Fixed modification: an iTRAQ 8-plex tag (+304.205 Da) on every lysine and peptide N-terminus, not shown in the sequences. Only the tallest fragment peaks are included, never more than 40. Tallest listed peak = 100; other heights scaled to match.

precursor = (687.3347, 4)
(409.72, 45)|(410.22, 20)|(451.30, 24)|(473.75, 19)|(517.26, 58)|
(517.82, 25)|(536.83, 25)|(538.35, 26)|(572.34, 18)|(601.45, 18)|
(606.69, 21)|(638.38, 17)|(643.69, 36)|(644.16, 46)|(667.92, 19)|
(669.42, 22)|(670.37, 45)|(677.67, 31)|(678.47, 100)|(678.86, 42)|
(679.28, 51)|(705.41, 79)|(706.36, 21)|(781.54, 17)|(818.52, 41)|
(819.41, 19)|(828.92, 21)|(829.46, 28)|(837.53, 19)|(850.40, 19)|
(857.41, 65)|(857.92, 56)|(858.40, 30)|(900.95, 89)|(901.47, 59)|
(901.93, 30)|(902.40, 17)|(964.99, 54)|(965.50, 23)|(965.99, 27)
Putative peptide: VDN[Deamidated]ALQSGN[Deamidated]SQESVTEQDSK
P(correct): 40%
Next best: VDN[Deamidated]ALQSGNSQ[Deamidated]ESVTEQDSK, probability 30%; VDN[Deamidated]ALQSGNSQESVTEQ[Deamidated]DSK, probability 10%
Observed mass: 2745.310 Da
Marked peaks, assuming the first: 451.30 = y1, 538.35 = y2, 781.54 = y4, 828.92 = y12 2+, 857.41 = y13 2+, 900.95 = y14 2+, 964.99 = y15 2+, 705.41 = b4, 818.52 = b5, 706.36 = b4 isotope, 819.41 = b5 isotope

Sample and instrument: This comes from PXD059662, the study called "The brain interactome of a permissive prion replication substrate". The analysed material came from Mus musculus. Transcardiac 2% formaldehyde perfusion crosslinking; brain lysate immunoprecipitation with anti-PrP Fab (HuM-D18) beads; acid elution, TCEP reduction, 4-vinylpyridine alkylation, trypsin digestion, iTRAQ 8-plex labelling, C18 cleanup; LC-MS/MS on Orbitrap Fusion. Experimental condition: material: brain; treatment: in vivo formaldehyde crosslinking (transcardiac perfusion); extract: anti-PrP immunoprecipitation eluate (HuM-D18 Fab), tryptic peptides. Protein cleavage by trypsin. Instrument used: Orbitrap Fusion. Fragmentation used: CID. Low-resolution MS/MS; allow 0.5 m/z on fragment masses.